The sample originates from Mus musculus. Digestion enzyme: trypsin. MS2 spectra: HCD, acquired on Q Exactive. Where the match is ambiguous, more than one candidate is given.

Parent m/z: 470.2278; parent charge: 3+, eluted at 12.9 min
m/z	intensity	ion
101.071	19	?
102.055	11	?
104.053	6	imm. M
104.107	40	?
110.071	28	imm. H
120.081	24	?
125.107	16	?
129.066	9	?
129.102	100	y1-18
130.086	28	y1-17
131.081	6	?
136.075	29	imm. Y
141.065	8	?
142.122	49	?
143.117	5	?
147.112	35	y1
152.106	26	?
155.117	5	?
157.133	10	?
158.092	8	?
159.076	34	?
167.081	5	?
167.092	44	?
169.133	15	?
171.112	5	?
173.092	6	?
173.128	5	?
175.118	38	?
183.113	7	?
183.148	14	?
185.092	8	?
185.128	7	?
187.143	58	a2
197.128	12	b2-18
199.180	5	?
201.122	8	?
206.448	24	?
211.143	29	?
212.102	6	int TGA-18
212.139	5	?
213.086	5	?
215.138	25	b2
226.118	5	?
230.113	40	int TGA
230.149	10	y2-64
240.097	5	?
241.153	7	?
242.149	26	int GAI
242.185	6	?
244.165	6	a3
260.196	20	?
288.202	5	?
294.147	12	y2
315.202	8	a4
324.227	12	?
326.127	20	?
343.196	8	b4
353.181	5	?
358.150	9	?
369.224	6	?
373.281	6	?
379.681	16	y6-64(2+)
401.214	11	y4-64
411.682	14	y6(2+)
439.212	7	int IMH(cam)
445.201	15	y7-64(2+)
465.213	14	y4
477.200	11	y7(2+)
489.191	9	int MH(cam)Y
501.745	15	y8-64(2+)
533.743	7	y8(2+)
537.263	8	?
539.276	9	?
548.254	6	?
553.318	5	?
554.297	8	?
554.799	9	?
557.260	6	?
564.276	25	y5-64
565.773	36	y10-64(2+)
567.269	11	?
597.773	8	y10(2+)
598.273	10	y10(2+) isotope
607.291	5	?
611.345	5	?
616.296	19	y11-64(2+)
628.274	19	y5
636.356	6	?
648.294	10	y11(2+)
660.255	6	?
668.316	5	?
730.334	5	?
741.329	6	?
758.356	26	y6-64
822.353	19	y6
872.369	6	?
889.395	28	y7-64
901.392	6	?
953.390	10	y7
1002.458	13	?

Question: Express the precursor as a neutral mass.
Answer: The m/z less the proton mass (1.00728), all multiplied by 3, is 1407.662 Da.

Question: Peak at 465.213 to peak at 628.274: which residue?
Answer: The spacing of 163.061 matches tyrosine (Y), whose residue mass is 163.063.

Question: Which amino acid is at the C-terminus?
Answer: The residue is lysine (K).

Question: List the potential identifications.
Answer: LTGAIMH(cam)YGNM(ox)K, 90%

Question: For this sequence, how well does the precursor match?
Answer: -1.6 ppm, based on a calculated m/z of 470.2286.

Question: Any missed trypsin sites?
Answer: There are none.